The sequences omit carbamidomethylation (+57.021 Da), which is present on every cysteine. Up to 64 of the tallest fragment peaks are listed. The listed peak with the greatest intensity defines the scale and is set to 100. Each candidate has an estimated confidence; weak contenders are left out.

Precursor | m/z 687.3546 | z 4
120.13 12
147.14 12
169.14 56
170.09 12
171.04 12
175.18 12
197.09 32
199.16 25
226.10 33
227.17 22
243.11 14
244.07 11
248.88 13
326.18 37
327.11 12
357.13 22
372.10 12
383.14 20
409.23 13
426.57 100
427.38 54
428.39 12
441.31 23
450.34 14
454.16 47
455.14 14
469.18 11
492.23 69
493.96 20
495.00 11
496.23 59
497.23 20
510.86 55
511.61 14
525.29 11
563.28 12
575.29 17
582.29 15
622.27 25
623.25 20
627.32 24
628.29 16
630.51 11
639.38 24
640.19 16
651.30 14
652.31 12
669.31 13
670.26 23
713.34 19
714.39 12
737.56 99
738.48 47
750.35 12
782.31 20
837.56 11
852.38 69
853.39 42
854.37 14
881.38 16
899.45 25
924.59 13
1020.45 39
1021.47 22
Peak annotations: 175.18 = y1; 496.23 = y4; 627.32 = y5; 852.38 = y7; 1020.45 = y9; 510.86 = y9^2; 639.38 = y12^2; 737.56 = y14^2; 492.23 = y14^3; 837.56 = y16^2; 924.59 = y18^2; 469.18 = b5; 582.29 = b6; 713.34 = b7; 899.45 = b9; 199.16 = a2; 881.38 = y17^2 or b9-H2O; 497.23 = y4 M+1; 853.39 = y7 M+1; 1021.47 = y9 M+1
Likeliest peptide: ILGGQLMSVSSSLPVEGAPAPQMPHSR (almost certain, 99%)
Molecular formula: C118H196N34O37S2
Share of listed intensity explained: 41%
Source protein: 3'-5' exoribonuclease 1 (Eri1, Q7TMF2)
Position in protein: 318-344
Species: Mus musculus
Measured neutral mass: 2745.389 Da

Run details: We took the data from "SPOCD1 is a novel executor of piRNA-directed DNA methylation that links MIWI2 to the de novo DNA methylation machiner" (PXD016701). Source organism: Mus musculus. Sample conditions: material: foetal testis; time: embryonic day 16.5; genotype: Spocd1 HA-tagged (Spocd1HA/+); treatment: benzonase; extract: anti-HA immunoprecipitation. The digest was prepared with trypsin. MS/MS on Orbitrap Fusion Lumos, fragmentation by HCD. Fragment m/z values are accurate only to about 0.5.